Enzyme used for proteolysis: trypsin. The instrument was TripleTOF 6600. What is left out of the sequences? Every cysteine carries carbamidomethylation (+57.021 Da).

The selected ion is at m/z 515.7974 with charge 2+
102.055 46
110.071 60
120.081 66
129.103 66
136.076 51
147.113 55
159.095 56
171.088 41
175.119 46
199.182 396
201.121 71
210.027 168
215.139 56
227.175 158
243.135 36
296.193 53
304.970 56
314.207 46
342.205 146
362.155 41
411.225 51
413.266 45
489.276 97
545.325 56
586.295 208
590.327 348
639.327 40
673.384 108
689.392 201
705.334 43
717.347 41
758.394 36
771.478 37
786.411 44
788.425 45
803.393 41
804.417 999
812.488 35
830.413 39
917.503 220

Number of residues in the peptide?
It contains 9 residues.

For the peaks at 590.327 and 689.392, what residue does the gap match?
The two peaks differ by 99.065; this matches valine (V), residue mass 99.068.

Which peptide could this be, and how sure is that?
#1 LLDVTNISR - confident, 99%

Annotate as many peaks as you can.
175.119 is y1 +R, 489.276 is y4 +NIS, 590.327 is y5 +T, 689.392 is y6 +V, 804.417 is y7 +D, 917.503 is y8 +L, 227.175 is b2 +LL, 342.205 is b3 +D, 786.411 is y7-18, 639.327 is b6-17, 199.182 is a2, 314.207 is a3, 201.121 is internal VT